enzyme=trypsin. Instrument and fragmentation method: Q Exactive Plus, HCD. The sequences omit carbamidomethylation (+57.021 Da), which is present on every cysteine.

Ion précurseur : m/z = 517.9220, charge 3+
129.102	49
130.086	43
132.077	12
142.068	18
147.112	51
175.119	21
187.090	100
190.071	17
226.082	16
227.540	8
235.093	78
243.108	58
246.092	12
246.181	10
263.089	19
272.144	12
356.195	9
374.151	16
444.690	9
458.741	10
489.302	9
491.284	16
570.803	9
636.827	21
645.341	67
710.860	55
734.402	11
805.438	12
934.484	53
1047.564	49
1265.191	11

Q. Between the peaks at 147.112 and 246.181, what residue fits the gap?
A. Gap 99.069: valine (V), residue mass 99.068.

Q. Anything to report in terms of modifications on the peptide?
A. No modification to report.

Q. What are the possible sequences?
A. MMNQIEADKSGTVK
Reliability: near certain

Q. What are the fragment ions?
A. {"y1 +K": 147.112, "y2 +V": 246.181, "y5 +SGT": 491.284, "y7 +DK": 734.402, "y8 +A": 805.438, "y9 +E": 934.484, "y10 +I": 1047.564, "y12^2+ +NQ": 645.341, "y13^2+ +M": 710.860, "b2 +MM": 263.089, "y1-H2O": 129.102, "y1-NH3": 130.086, "y9-H2O^2+": 458.741, "y12-NH3^2+": 636.827, "a2": 235.093, "internal NQ": 243.108, "internal MN": 246.092, "internal NQI": 356.195, "internal MNQ": 374.151}

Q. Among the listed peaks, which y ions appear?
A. y1, y2, y5, y7, y8, y9, y10, y12 and y13.

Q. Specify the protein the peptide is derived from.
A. Biotin carboxyl carrier protein of acetyl-CoA carboxylase (accB, P0ABE0, Escherichia coli), residues 123 to 136.

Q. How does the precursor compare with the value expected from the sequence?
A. The theoretical m/z is 517.9217, which gives an error of +0.6 ppm.

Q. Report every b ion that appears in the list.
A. b2.